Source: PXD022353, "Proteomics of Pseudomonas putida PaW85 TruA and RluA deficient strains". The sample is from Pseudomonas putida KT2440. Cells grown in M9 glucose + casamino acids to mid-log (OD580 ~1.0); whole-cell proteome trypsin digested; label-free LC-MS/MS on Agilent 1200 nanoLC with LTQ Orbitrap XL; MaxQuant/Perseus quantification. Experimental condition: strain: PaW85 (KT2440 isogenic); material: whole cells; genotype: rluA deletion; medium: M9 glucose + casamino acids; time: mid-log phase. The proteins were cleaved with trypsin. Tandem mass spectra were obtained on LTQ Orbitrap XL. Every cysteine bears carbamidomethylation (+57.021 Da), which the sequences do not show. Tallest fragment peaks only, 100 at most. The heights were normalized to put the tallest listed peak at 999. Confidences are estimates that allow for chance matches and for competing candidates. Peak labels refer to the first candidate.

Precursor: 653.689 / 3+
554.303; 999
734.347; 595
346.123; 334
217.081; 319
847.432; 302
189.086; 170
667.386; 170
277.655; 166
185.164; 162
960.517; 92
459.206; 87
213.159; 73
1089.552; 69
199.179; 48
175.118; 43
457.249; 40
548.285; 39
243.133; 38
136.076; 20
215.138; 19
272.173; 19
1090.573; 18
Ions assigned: 136.076 imm Y, 175.118 y1+, 185.164 a2+, 189.086 internal TS, 213.159 b2+, 272.173 y2+, 277.655 y5++, 457.249 y4+, 554.303 y5+, 667.386 y6+
Peptide: LVAASALYTSDSLLPGQPR - good
Modifications: none; Share of listed intensity explained: 49%; Cleavages seen: 6 of 18; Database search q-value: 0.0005; Protein: 2-amino-4-hydroxy-6-hydroxymethyldihydropteridine pyrophosphokinase (folK, Q88DX0); Position in protein: 35-53; Observed mass: 1958.045 Da; Residues whose order the peaks leave open: L1-V2, A3-L13, G16-Q17